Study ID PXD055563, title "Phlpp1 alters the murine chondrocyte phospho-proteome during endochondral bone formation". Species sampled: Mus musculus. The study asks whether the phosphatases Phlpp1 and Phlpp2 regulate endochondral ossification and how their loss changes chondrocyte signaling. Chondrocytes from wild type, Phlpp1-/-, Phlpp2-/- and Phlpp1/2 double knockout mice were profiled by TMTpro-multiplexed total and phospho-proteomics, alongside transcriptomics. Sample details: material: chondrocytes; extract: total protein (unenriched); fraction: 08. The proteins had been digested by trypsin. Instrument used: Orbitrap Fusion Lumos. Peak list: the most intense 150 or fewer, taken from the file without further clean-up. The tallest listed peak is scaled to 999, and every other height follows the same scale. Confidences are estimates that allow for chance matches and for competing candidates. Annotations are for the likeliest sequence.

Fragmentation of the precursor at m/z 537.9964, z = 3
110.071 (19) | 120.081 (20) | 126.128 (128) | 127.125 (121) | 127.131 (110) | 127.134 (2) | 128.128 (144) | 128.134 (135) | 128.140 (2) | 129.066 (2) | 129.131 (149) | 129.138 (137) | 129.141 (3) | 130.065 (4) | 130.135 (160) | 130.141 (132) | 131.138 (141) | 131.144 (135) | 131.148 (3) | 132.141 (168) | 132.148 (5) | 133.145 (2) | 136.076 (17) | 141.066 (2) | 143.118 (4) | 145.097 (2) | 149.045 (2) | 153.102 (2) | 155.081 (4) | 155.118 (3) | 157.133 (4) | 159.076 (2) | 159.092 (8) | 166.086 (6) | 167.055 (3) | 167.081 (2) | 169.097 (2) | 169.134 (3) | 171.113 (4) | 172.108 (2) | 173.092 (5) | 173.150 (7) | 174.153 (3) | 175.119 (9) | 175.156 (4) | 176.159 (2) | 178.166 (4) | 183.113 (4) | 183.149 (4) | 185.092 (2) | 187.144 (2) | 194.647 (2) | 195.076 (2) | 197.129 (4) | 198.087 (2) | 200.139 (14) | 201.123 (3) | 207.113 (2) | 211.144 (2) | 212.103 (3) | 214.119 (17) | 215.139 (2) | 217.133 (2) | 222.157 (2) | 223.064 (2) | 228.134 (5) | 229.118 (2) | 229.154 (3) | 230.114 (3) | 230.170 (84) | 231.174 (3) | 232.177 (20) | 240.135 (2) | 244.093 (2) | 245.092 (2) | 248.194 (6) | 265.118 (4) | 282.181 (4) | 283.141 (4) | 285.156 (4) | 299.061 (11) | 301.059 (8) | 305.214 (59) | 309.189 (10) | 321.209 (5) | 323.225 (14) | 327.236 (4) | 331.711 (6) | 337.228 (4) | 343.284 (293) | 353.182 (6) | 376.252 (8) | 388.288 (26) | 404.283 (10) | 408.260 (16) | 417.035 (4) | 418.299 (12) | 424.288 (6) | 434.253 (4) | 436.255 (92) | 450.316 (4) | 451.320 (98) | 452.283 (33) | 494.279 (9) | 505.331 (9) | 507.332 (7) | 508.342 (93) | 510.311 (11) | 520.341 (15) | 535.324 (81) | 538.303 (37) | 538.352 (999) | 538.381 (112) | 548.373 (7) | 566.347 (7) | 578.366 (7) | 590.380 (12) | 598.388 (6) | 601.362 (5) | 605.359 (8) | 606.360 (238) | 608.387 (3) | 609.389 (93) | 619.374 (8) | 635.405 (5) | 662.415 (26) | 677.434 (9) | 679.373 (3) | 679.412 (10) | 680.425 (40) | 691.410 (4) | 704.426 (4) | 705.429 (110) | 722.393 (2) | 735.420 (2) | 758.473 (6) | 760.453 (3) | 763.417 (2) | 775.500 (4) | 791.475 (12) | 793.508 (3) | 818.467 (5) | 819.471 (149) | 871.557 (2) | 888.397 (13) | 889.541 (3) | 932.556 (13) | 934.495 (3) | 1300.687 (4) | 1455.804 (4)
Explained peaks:
451.32,y1
508.34,y2
609.39,y3
680.43,y4
793.51,y5
436.26,b1
535.32,b2
606.36,b3
705.43,b4
819.47,b5
932.56,b6
662.42,y4-H2O
331.71,y4-H2O²⁺
775.50,y5-H2O
889.54,y6-H2O
408.26,a1
507.33,a2
578.37,a3
677.43,a4
791.48,a5
141.07,int(TG-H2O)
143.12,int(VA-CO)
145.10,int(AT-CO)
155.08,int(AT-H2O)
159.08,int(TG)
171.11,int(VA)
173.09,int(AT)
200.14,int(NL-CO)
212.10,int(ATG-H2O)
214.12,int(VN)
228.13,int(NL)
230.11,int(ATG)
285.16,int(AVN)
305.21,whole tag
126.13,reporter
127.13,reporter
127.13,reporter
127.13,reporter
128.13,reporter
128.13,reporter
128.14,reporter
129.13,reporter
129.14,reporter
129.14,reporter
130.14,reporter
130.14,reporter
131.14,reporter
131.14,reporter
131.15,reporter
132.14,reporter
132.15,reporter
133.15,reporter
Possible peptides: {"[TMTpro]-MVAVNLATGK[TMTpro]": 0.99}
Modified residues: a TMTpro tag on the N-terminus and a TMTpro tag on K10
Explained intensity: 58%
Cleavages seen: 9 of 9
Measured neutral mass: 1610.967 Da